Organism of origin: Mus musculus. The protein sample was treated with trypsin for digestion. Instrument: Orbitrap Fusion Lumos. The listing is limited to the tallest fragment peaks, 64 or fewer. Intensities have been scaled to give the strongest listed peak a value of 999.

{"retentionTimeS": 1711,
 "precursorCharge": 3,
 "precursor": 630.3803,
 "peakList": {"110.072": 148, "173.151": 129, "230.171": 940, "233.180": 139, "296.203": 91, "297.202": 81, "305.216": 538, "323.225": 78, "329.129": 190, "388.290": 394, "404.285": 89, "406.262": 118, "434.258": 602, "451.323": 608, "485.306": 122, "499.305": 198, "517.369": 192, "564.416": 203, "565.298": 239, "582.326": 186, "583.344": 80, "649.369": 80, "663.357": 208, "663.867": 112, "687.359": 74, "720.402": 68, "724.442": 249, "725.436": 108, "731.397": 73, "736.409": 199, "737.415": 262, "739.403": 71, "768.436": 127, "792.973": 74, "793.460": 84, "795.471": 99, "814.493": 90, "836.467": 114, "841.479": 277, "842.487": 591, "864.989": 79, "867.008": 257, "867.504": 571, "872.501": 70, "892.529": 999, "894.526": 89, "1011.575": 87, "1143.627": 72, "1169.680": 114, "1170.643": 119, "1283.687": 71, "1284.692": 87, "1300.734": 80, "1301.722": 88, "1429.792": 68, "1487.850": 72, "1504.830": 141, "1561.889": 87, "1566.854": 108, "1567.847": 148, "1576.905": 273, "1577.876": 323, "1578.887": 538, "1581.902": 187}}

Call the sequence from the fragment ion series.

A neutral mass of 1888.119 Da follows from the precursor at m/z 630.3803 with charge 3+.

y ladder from the C-terminus, baseline water + proton = 19.018:
y1 451.323: +432.305 = K(+304.21)
y3 724.442: +273.119 = a gap, perhaps C(+57.02) + L/I, or S + W
y4 795.471: +71.029 = A
y5 892.529: +97.058 = P
The last y ion falls 996.60 short of MH+, which corresponds to an unassigned stretch

We read the b series from the N-terminus, starting from a proton (1.007):
b1 434.258: +433.251 = E with the terminal +304.21
b2 565.298: +131.040 = M

Given the precursor mass, the b ion at 565.298 and the y ion at 892.529 break bonds that are 432.31 apart: K(+304.21)

From these steps alone: (tmtpro)-EMK(tmtpro)PA[273.119]K(tmtpro).

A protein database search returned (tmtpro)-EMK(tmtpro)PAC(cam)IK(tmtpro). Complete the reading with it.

- C(cam)I: calculated 273.115, observed 273.119
Peptide mass: 1888.110 Da (calculated).

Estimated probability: 0.99
Fragment annotation: 305.216 cleaved tag, 329.129 internal PAC(cam), 406.262 a1, 434.258 b1, 451.323 y1, 499.305 b3++, 565.298 b2, 583.344 b5++, 663.357 b6++, 724.442 y3, 795.471 y4, 892.529 y5